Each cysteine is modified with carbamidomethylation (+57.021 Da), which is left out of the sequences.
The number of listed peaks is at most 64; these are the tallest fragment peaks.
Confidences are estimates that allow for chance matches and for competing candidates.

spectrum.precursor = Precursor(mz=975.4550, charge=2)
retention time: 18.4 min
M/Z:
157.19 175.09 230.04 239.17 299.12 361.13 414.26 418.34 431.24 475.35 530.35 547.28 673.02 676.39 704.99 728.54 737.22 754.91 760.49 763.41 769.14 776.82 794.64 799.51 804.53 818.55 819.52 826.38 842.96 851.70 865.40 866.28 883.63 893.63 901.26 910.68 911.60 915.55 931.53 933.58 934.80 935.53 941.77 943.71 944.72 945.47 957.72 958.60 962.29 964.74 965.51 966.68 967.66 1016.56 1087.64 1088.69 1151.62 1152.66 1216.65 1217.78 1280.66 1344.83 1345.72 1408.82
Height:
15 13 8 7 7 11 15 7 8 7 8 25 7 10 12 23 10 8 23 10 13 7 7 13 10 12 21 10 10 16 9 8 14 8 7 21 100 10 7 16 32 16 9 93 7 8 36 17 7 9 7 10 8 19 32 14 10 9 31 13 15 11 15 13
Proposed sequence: ALNDQKEAM(+15.99)EKEWGER
Confidence: 99%
Mods: oxidation on M9
Calculated monoisotopic mass: 1948.8949 Da
Precursor error: +0.3 ppm
Protein: Uncharacterized protein (TGME49_244470, S8GFE9)
Peak assignments: 175.09 = y1, 361.13 = y3, 547.28 = y4, 676.39 = y5, 804.53 = y6, 933.58 = y7, 1151.62 = y9, 1280.66 = y10, 1408.82 = y11, 704.99 = y11++, 769.14 = y12++, 826.38 = y13++, 883.63 = y14++, 299.12 = b3, 414.26 = b4, 799.51 = b7, 530.35 = y4-NH3, 915.55 = y7-H2O, 157.19 = a2 or y1-H2O, 966.68 = prec-H2O++

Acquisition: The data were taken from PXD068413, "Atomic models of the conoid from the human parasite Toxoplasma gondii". The specimen is from Toxoplasma gondii. Digestion protease: trypsin. Instrument: Orbitrap Eclipse. MS2 resolution: low (0.5 m/z tolerance).